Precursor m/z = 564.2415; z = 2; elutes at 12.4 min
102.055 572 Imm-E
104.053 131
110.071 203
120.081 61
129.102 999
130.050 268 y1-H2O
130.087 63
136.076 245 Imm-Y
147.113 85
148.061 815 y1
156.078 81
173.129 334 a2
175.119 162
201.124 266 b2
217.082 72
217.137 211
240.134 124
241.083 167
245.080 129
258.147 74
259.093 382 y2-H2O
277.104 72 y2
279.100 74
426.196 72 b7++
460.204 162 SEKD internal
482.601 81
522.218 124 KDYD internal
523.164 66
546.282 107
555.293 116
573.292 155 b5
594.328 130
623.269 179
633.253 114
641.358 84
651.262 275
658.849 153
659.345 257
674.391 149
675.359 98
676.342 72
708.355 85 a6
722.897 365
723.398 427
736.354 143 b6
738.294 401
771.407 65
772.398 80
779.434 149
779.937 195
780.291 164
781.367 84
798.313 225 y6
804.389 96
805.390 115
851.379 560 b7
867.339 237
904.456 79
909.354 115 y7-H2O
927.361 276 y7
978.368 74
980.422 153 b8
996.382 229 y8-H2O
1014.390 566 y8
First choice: LSEKDYDEE (99%)
PTMs: none | Calculated monoisotopic mass: 1126.4666 Da | From protein: Nicotinamide-nucleotide adenylyltransferase (MMP1578, Q6LWX6) | Residues: 163-171 | Organism: Methanococcus maripaludis | Measured neutral mass: 1126.468 Da | Stretches of unproven order: K4-D5

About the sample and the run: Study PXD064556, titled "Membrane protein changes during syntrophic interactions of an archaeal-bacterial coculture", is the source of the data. The study covers Nitratidesulfovibrio vulgaris str. Hildenborough and Methanococcus maripaludis S2. Sample details: treatment: monoculture; material: whole cells; medium: CCMA medium, anaerobic, 37 °C; time: stationary phase. Protein cleavage by trypsin. Fragment spectra were generated by HCD and measured on Orbitrap Exploris 480.